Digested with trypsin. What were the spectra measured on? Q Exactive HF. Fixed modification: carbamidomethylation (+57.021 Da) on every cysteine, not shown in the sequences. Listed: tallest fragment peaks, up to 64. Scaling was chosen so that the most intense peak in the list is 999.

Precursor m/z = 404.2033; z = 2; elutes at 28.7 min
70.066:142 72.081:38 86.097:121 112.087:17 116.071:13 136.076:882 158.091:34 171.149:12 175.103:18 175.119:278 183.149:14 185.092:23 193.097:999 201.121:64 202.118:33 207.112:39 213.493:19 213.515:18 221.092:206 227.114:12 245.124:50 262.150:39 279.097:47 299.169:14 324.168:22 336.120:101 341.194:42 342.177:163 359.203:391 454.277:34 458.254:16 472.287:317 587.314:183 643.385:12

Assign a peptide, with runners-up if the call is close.
GYDLPSR
P(correct): 0.99

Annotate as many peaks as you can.
mz,ion
70.066,imm P
86.097,imm L/I
112.087,imm R-NH3
136.076,imm Y
158.091,y1-NH3
175.119,y1
185.092,internal PS
193.097,a2
221.092,b2
245.124,y2-NH3
262.150,y2
279.097,internal YD
336.120,b3
341.194,y3-H2O
342.177,y3-NH3
359.203,y3
454.277,y4-H2O
472.287,y4
587.314,y5